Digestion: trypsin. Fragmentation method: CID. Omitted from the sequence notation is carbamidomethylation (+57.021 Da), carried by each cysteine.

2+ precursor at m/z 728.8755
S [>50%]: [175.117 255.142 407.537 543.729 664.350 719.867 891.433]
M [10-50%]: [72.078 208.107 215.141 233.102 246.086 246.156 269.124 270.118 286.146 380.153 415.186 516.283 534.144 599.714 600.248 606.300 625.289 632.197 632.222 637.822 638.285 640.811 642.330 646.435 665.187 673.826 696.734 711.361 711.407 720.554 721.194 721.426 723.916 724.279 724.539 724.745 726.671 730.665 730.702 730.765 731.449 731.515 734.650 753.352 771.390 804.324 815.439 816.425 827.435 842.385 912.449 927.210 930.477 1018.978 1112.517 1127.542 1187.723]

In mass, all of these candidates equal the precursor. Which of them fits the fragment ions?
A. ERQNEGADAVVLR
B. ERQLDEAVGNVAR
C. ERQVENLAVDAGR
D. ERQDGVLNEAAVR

B

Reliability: near certain
Annotated peaks: imm. V = 72.078, y1 = 175.117, y2 = 246.156, b2-NH3 = 269.124, b2 = 286.146, y5 = 516.283, b11++ = 606.300, b5-NH3 = 625.289, b5 = 642.330, y12++ = 664.350, p-H2O++ = 719.867, b6-H2O = 753.352, y8 = 815.439, b7 = 842.385, y9-H2O = 912.449, y9 = 930.477, b10 = 1112.517